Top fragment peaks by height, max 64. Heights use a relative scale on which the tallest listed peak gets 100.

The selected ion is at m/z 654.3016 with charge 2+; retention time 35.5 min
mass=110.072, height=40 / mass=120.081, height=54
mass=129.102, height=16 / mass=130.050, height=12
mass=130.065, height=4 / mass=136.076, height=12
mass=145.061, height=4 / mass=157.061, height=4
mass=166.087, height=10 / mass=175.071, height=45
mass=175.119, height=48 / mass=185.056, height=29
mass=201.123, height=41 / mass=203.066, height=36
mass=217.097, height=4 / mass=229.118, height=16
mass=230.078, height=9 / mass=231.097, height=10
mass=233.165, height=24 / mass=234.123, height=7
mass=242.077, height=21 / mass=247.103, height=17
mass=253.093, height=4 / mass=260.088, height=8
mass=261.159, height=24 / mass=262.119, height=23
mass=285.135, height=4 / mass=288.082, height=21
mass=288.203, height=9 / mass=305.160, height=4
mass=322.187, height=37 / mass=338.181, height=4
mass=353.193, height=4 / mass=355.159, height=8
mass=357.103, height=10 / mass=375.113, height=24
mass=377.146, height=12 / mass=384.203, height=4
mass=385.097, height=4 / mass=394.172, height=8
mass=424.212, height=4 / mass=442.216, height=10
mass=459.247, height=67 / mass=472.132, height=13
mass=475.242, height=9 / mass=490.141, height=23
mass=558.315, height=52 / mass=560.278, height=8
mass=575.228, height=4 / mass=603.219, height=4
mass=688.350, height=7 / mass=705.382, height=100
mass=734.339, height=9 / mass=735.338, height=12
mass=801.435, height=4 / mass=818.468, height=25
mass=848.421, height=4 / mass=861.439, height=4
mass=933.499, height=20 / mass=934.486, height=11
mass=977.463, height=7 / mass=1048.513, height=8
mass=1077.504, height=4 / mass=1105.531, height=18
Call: DSGDDIFVHFR
Confidence: 99%
Mods: none
Formula: C58H82N16O19
Calculated monoisotopic mass: 1306.5942 Da
Share of listed intensity explained: 78%
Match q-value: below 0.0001
Order not shown by the fragments: D1-S2
Interpreted peaks:
m/z 175.119: y1
m/z 322.187: y2
m/z 459.247: y3
m/z 558.315: y4
m/z 705.382: y5
m/z 353.193: y5++
m/z 818.468: y6
m/z 933.499: y7
m/z 1048.513: y8
m/z 1105.531: y9
m/z 203.066: b2
m/z 260.088: b3
m/z 375.113: b4
m/z 490.141: b5
m/z 603.219: b6
m/z 305.160: y2-NH3
m/z 442.216: y3-NH3
m/z 688.350: y5-NH3
m/z 801.435: y6-NH3
m/z 185.056: b2-H2O
m/z 242.077: b3-H2O
m/z 357.103: b4-H2O
m/z 472.132: b5-H2O
m/z 175.071: a2
m/z 575.228: a6
m/z 145.061: int(SG)
m/z 201.123: int(DI-CO)
m/z 229.118: int(DI)
m/z 233.165: int(IF-CO)
m/z 261.159: int(IF)
m/z 285.135: int(HF)
m/z 288.082: int(GDD)
m/z 384.203: int(FVH)
m/z 110.072: immonium H
m/z 120.081: immonium F

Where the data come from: Protein cleavage by trypsin. Mass spectrometer: Q Exactive.